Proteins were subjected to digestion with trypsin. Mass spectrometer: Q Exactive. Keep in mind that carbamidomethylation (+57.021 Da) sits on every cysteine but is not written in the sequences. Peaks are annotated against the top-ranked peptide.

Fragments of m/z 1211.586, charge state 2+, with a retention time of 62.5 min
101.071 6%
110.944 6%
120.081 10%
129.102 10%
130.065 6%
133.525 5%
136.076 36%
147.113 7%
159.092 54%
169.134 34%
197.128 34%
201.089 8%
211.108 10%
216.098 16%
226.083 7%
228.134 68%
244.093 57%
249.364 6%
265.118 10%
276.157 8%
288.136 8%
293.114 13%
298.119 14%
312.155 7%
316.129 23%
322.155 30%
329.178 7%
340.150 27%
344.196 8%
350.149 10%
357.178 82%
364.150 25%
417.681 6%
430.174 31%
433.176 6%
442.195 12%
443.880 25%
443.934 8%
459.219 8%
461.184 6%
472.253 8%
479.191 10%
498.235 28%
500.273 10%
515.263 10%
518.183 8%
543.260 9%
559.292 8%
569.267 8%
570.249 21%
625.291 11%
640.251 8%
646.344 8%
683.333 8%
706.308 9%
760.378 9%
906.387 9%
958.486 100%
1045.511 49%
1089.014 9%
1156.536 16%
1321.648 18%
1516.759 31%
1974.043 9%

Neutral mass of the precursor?
2421.157 Da, obtained as 2 × (m/z − 1.00728).

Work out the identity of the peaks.
y(1) = 147.113; y(2) = 276.157; y(5) = 646.344; y(6) = 760.378; y(8) = 958.486; y(9) = 1045.511; y(13) = 1516.759; b(2) = 228.134; b(3) = 357.178; b(4) = 543.260; b(5) = 706.308; b(7) = 906.387; y(1)-18 = 129.102; y(4)-17 = 500.273; y(10)-17 = 1156.536; y(18)-18^2 = 1089.014; b(2)-17 = 211.108; b(3)-17 = 340.150; a(3) = 329.178; a(4) = 515.263; int(PV-28) = 169.134; int(PV) = 197.128; int(EA) = 201.089; int(QS) = 216.098; int(NE-18) = 226.083; int(NE) = 244.093; int(YE-28) = 265.118; int(EW-28) = 288.136; int(YE) = 293.114; int(EW-18) = 298.119; int(EW) = 316.129; int(WY-28) = 322.155; int(PVF) = 344.196; int(WY) = 350.149; int(YEA) = 364.150; int(NEW) = 430.174; int(PTNE) = 442.195; int(EWY-18) = 461.184; int(PVFQ) = 472.253; int(EWY) = 479.191; int(PVFQS) = 559.292; int(PTNEQ) = 570.249; int(PTNEQI) = 683.333; Q immonium = 101.071; F immonium = 120.081; Y immonium = 136.076; W immonium = 159.092

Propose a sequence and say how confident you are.
LNEWYEAPVFQSPTNEQIEK
Probability correct: 99%
Other possibilities: nothing close

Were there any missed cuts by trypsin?
It has none.

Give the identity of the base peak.
m/z 958.486, ion y(8), the last 8 residues (PTNEQIEK), charge 1+.